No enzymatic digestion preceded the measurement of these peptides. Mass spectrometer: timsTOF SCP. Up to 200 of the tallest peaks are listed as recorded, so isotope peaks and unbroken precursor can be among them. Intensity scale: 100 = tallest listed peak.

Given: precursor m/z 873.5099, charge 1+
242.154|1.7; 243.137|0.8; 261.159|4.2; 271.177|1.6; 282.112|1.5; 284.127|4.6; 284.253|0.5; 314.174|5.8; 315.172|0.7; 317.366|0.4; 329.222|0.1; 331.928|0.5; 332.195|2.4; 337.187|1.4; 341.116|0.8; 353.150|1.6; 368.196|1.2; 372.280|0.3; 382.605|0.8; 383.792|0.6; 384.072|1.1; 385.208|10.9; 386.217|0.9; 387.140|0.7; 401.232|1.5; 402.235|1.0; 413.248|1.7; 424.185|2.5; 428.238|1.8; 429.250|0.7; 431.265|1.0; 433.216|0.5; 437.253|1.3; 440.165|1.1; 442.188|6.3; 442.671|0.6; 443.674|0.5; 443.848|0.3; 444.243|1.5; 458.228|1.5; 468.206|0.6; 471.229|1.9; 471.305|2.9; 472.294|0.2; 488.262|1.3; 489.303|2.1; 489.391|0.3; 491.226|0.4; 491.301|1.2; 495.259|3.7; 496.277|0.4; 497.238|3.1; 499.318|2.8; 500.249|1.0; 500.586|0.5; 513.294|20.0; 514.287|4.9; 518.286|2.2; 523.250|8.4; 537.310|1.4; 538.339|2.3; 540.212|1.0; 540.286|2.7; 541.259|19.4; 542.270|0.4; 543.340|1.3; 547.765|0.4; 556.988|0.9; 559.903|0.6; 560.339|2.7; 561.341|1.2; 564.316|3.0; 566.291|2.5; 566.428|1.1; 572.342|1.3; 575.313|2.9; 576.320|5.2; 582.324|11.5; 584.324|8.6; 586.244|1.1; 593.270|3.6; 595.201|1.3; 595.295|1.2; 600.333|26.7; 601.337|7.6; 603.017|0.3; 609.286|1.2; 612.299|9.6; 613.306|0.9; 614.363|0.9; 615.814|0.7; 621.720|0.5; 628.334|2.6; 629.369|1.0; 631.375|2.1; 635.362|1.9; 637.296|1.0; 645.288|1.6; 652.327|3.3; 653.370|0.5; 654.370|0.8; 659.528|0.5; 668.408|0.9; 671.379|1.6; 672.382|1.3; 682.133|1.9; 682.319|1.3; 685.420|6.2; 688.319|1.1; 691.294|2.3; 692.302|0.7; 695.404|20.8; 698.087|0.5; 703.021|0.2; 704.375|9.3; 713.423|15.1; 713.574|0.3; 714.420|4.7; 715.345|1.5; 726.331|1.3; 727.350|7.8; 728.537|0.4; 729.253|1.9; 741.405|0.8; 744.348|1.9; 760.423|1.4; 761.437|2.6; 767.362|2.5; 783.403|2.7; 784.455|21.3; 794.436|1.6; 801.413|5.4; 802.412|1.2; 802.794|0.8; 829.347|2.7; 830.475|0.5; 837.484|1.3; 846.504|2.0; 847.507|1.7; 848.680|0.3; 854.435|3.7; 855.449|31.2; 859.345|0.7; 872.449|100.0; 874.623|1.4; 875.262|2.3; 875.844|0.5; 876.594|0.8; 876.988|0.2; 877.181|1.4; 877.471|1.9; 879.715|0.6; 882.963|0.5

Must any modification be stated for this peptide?
No, there is none to report.

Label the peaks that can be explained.
* 489.303 = y5
* 560.339 = y6
* 631.375 = y7
* 760.423 = y8
* 243.137 = b2
* 314.174 = b3
* 385.208 = b4
* 513.294 = b5
* 600.333 = b6
* 713.423 = b7
* 784.455 = b8
* 614.363 = y7-NH3
* 496.277 = b5-NH3
* 582.324 = b6-H2O
* 695.404 = b7-H2O
* 572.342 = a6
* 685.420 = a7
* 271.177 = int(AAK)
* 329.222 = int(KSI)
* 315.172 = b3 isotope
* 386.217 = b4 isotope
* 561.341 = y6 isotope
* 601.337 = b6 isotope
* 714.420 = b7 isotope

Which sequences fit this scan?
LEAAKSIAA (very strong, 99%)

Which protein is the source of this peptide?
Talin-1 (TLN1, Q9Y490), residues 2346 to 2354; it is shared, with other genes numbering 1.

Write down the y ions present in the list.
y5, y6, y7 and y8.

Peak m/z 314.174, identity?
m/z 314.174 is identified as b3, representing the first 3 residues (LEA), charge 1+.